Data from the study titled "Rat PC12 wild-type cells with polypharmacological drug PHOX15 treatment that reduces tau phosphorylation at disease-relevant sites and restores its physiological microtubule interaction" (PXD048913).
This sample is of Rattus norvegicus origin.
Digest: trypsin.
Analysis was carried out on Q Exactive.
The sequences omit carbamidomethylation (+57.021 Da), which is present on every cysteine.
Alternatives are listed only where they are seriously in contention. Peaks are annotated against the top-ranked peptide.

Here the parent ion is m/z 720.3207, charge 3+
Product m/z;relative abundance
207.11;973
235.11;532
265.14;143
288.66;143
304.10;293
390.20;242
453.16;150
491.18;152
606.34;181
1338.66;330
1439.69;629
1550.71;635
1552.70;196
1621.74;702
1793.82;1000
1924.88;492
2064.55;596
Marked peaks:
m/z 390.20: y3
m/z 1338.66: y10
m/z 1550.71: y12
m/z 1621.74: y13
m/z 1793.82: y15
m/z 1924.88: y16
m/z 235.11: b2
m/z 207.11: a2
m/z 304.10: int. MGD
m/z 491.18: int. PDYD
Best match: YAMGDAPDYDRSQWLNEK
P(correct): 90%
Competing matches: -
PTMs: none | Elemental formula: C94H135N25O32S | Calculated monoisotopic mass: 2157.9426 Da | Intensity explained: 72% | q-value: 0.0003 | Precursor neutral mass: 2157.940 Da